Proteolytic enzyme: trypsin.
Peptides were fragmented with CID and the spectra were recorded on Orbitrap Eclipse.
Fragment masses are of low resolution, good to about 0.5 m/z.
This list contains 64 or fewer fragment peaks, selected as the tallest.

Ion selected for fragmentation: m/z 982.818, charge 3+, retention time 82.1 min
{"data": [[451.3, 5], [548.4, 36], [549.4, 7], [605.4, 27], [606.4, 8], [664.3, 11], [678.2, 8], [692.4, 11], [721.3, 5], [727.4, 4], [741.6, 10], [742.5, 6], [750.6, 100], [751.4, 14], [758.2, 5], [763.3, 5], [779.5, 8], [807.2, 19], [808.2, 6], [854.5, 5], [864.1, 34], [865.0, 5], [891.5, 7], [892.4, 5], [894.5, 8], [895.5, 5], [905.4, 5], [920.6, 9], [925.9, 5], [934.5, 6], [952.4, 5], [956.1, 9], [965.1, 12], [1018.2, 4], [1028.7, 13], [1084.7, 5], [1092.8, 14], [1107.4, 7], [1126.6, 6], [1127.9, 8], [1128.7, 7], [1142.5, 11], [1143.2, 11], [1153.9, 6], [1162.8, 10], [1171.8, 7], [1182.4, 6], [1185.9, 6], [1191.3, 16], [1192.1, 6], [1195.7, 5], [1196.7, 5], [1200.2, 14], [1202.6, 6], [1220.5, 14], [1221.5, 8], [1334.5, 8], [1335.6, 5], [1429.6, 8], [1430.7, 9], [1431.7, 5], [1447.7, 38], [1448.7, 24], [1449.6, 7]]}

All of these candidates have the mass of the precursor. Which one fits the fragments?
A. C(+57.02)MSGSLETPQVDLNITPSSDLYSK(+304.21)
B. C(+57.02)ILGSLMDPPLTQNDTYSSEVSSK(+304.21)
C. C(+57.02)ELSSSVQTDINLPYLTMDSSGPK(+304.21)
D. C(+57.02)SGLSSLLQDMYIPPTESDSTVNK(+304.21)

Result: C, C(+57.02)ELSSSVQTDINLPYLTMDSSGPK(+304.21).

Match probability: 0.99
Peak annotations: y1+ at 451.3 | y2+ at 548.4 | y2+ 13C at 549.4 | y3+ at 605.4 | y3+ 13C at 606.4 | b6+ at 664.3 | y4+ at 692.4 | y11++ at 750.6 | b7+ at 763.3 | y5+ at 779.5 | y12++ at 807.2 | b15++ at 854.5 | y13++ at 864.1 | b8+ at 891.5 | b8+ 13C at 892.4 | y6+ at 894.5 | y6+ 13C at 895.5 | y14++ at 920.6 | b17-H2O++ at 952.4 | y16++ at 1028.7 | y17++ at 1092.8 | b10+ at 1107.4 | y8+ at 1126.6 | b20++ at 1127.9 | y18++ at 1142.5 | b21-H2O++ at 1162.8 | b22-H2O++ at 1191.3 | b22++ at 1200.2 | b11-H2O+ at 1202.6 | b11+ at 1220.5 | b11+ 13C at 1221.5 | b12+ at 1334.5 | b12+ 13C at 1335.6 | b13-H2O+ at 1429.6 | b13-NH3+ at 1430.7 | b13-NH3+ 13C at 1431.7 | b13+ at 1447.7 | b13+ 13C at 1448.7